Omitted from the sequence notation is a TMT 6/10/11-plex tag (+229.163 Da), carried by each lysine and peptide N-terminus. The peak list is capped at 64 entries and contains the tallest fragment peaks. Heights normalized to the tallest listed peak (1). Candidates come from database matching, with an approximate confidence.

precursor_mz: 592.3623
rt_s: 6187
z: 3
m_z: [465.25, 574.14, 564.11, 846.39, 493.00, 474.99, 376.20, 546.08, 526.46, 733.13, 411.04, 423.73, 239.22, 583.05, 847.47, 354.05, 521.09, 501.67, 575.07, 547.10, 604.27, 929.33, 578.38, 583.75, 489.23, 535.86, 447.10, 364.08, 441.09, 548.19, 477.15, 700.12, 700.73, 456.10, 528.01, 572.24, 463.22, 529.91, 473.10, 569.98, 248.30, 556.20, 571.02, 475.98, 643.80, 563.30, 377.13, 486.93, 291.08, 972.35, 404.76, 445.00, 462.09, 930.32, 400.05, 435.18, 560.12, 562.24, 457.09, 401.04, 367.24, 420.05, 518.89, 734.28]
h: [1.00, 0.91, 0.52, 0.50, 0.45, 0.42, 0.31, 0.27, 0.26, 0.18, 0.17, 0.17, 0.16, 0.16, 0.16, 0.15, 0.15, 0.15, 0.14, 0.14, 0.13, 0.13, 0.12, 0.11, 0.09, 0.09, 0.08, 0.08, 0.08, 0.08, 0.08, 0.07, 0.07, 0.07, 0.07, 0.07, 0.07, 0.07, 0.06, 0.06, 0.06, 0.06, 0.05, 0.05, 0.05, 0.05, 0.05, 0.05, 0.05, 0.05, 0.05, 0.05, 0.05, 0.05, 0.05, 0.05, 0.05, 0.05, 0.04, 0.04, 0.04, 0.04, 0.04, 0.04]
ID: NIYLIPDIDLK
Match confidence: 99%
Molecular formula: C78[13C]8H141N15[15N]2O22
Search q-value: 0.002
Protein match: SWI/SNF complex subunit SMARCC1 (SMARCC1, Q92922)
Residues: 169-179
Specificity: one end was not made by the enzyme
Residues the ladder does not order: N1-Y3, P6-I8
Matched peaks:
m/z 376.20: y(1)
m/z 489.23: y(2)
m/z 604.27: y(3)
m/z 929.33: y(6)
m/z 465.25: y(6) 2+
m/z 578.38: y(8) 2+
m/z 846.39: b(5)
m/z 423.73: b(5) 2+
m/z 643.80: b(9) 2+
m/z 463.22: b(6)-H2O 2+
m/z 377.13: y(1) iso1
m/z 847.47: b(5) iso1
m/z 930.32: y(6) iso1

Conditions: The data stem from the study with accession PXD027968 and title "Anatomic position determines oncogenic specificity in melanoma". The sample analysed here came from Homo sapiens. The study asks why CRKL amplification drives acral melanoma and identifies CRKL interaction partners by immunoprecipitation mass spectrometry. A melanoma cell line overexpressing V5-tagged CRKL was compared with one overexpressing untagged CRKL, with anti-V5 pull-downs in replicates combined into one TMT11-plex set. Conditions of this sample: strain: WM3918; material: melanoma cells; genotype: CRKL overexpression; extract: anti-V5 immunoprecipitation; multiplexed groups: V5-tagged CRKL bait (6 replicates) and untagged CRKL control (5 replicates). Protein digestion was performed with trypsin. MS instrument: Orbitrap Fusion Lumos | fragmentation: CID. Fragments were measured at unit resolution, so match them within 0.5 m/z.